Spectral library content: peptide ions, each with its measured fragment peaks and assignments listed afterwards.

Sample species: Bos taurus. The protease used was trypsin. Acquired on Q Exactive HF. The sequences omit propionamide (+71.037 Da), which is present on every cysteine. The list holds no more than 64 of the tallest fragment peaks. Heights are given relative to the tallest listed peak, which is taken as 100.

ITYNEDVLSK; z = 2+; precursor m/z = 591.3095
84.045	6	imm(E-H2O)
84.081	6	imm(K-NH3)
86.091	7	?
86.097	100	imm(L/I)
94.733	4	?
102.056	5	imm(E)
125.300	5	?
129.102	14	y1-H2O
130.086	7	y1-NH3
136.075	20	imm(Y)
142.122	8	?
145.781	4	?
147.112	13	y1
171.112	13	?
176.512	4	?
181.059	5	?
187.144	27	a2
198.585	4	?
199.107	8	?
199.181	6	?
212.969	23	?
215.139	16	b2
227.066	5	internal ED-H2O
234.146	6	y2
237.123	7	?
245.077	17	internal ED
268.126	5	?
347.229	9	y3
367.197	9	?
374.527	5	?
446.295	5	y4
459.287	6	?
484.236	5	y8++
491.771	6	?
542.284	6	?
556.713	5	?
582.869	6	?
583.270	13	?
690.362	7	y6
693.322	6	?
694.301	9	?
695.407	6	?
711.327	16	?
794.166	5	?
804.406	17	y7
824.421	8	?
967.467	21	y8
983.533	9	?
1068.522	10	y9
1181.155	5	?
Match confidence: very likely, 90%

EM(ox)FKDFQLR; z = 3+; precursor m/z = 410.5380
86.097	42	imm(L/I)
101.071	28	imm(Q)
102.055	20	a1
110.072	36	?
115.087	62	?
120.081	85	imm(F)
129.102	72	?
143.082	9	?
143.117	13	?
158.093	11	y1-NH3
167.082	32	?
171.113	8	?
175.119	54	y1
178.050	6	?
195.077	77	?
196.060	7	?
212.969	11	?
223.155	26	?
226.119	70	?
235.108	6	?
242.150	7	?
251.150	51	?
251.660	9	?
253.167	13	?
259.075	24	b2-H2O
270.193	8	?
271.177	18	y2-NH3
276.171	13	?
287.180	10	?
288.203	65	y2
301.176	14	?
332.208	10	?
346.190	7	?
350.217	11	?
352.672	7	?
377.525	11	?
387.271	43	?
395.216	13	y6-NH3++
399.235	24	y3-NH3
403.730	15	y6++
416.261	27	y3
458.309	65	?
465.246	35	?
468.752	10	y7-NH3++
477.265	18	y7++
481.204	6	?
495.221	7	?
529.345	100	?
546.304	6	y4-NH3
563.331	21	y4
566.293	17	?
573.352	32	?
576.277	17	?
585.268	9	?
594.289	86	?
601.237	5	?
601.345	100	?
628.412	8	?
649.263	14	b5-H2O
661.329	13	y5-NH3
672.418	18	?
678.357	38	y5
700.413	34	?
771.451	9	?
Match confidence: near certain, 99%